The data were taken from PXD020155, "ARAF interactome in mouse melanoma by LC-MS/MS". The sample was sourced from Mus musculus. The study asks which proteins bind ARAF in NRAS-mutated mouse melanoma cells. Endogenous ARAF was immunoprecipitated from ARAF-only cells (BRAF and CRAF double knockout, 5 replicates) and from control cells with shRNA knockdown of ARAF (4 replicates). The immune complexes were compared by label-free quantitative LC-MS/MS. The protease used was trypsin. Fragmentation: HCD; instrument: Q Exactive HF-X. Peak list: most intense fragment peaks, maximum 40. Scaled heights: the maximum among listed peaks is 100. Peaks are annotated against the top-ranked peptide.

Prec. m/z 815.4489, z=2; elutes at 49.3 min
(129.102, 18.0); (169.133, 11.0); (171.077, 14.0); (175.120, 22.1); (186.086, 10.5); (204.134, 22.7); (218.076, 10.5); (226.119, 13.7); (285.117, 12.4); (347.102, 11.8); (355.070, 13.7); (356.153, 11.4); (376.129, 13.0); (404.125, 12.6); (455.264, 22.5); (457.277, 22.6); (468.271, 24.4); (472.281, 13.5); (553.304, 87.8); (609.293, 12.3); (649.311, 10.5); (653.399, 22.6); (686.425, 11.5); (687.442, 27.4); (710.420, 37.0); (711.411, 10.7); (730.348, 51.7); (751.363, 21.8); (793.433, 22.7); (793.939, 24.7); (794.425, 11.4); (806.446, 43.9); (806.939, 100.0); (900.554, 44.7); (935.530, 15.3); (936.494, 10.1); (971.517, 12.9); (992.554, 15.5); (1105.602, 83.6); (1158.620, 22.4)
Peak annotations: 175.120: y1, 472.281: y4, 686.425: y6, 900.554: y8, 730.348: b7, 1158.620: b11, 455.264: y4-17, 806.446: parent-18(2+), 806.939: parent-17(2+)
Peptide matches:
1. RTSQAADTLTIPLSR - fairly high
PTMs: none
Chemical formula: C68H120N22O24
Calculated mass: 1628.8846 Da
Precursor mass error: -0.8 ppm
Intensity explained: 34%
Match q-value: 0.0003
From protein: HECT domain E3 ubiquitin protein ligase 4 (Hectd4, E9Q2E4)
Position in protein: 2208-2222
Neutral mass: 1628.883 Da
Order not shown by the fragments: R1-D7, T8-L9, T10-I11, P12-S14